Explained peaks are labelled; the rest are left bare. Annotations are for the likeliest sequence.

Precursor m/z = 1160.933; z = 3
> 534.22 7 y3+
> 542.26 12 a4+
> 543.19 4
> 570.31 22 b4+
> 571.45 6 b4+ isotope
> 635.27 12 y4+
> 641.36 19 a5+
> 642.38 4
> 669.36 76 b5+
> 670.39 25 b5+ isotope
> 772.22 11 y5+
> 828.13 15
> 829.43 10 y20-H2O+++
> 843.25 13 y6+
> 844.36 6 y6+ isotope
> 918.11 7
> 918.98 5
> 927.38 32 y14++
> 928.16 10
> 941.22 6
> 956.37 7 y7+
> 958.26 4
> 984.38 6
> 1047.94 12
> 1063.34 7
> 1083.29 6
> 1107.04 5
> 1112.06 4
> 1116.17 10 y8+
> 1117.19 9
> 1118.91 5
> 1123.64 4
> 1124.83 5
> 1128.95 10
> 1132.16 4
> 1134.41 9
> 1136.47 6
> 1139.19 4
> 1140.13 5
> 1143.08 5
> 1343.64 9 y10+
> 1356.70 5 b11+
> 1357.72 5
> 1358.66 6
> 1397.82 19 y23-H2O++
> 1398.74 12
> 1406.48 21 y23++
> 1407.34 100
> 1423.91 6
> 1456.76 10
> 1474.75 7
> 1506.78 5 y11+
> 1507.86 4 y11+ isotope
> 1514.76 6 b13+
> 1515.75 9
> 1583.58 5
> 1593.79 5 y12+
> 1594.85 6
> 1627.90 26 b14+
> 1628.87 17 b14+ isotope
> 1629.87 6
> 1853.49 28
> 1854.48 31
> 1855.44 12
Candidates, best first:
#1 [TMT6plex]-SGPVVPPNYSEGTLPYSYNLC[Carbamidomethyl]IAHTGTK[TMT6plex] - 99%
Mods: a TMT 6/10/11-plex tag on the N-terminus, carbamidomethylation on C21 and a TMT 6/10/11-plex tag on K28; Explained intensity: 49%; Bond coverage: 14 of 27; Measured neutral mass: 3479.777 Da

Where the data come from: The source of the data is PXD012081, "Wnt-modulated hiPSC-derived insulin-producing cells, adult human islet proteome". This sample is of Homo sapiens origin. Conditions of this sample: run type: fraction series; material: hiPSC-derived pancreatic endocrine cells and adult pancreatic islets (mixed in TMT pool); extract: basic pH reversed-phase peptide fraction. Enzymatic digestion was performed using trypsin. The fragmentation method was CID, and the measurements were made on Orbitrap Fusion. Fragments were measured at unit resolution, so match them within 0.5 m/z.